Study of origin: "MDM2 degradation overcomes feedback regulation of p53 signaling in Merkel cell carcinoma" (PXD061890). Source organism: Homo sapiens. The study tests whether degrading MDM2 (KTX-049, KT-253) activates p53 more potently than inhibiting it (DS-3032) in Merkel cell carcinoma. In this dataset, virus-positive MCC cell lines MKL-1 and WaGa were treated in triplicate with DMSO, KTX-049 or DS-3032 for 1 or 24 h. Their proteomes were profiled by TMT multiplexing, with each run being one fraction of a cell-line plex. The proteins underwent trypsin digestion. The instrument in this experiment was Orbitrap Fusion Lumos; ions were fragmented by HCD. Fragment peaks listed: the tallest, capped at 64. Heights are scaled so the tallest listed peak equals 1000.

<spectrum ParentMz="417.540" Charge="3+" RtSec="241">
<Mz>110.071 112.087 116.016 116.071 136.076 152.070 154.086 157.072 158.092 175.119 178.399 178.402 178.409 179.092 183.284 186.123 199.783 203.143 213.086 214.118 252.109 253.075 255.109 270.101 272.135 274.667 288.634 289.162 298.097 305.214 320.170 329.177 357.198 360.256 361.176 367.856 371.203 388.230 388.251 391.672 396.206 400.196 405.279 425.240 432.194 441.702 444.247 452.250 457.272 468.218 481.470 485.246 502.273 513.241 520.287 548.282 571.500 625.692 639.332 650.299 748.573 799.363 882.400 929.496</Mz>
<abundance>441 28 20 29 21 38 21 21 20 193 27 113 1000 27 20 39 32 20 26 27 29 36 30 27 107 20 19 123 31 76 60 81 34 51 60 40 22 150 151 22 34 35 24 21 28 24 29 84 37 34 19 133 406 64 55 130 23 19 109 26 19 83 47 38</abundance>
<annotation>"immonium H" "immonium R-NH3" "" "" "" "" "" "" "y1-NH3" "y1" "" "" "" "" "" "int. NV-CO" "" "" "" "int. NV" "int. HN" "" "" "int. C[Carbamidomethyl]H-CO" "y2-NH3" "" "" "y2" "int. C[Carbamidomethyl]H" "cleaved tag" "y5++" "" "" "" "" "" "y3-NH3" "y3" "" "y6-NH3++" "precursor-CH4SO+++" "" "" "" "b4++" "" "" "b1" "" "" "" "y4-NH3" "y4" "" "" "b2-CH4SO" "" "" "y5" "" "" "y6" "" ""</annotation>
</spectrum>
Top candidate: [TMTpro]-M[Oxidation]C[Carbamidomethyl]HNVNR (secure)
Mods: a TMTpro tag on the N-terminus, oxidation on M1 and carbamidomethylation on C2 | Formula: C43[13C]7H84N16[15N]2O15S2 | Calculated mass: 1249.5981 Da | Explained intensity: 49% | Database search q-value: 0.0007 | Protein: GMP synthase [glutamine-hydrolyzing] (GMPS, P49915) | Measured neutral mass: 1249.598 Da | Order not shown by the fragments: none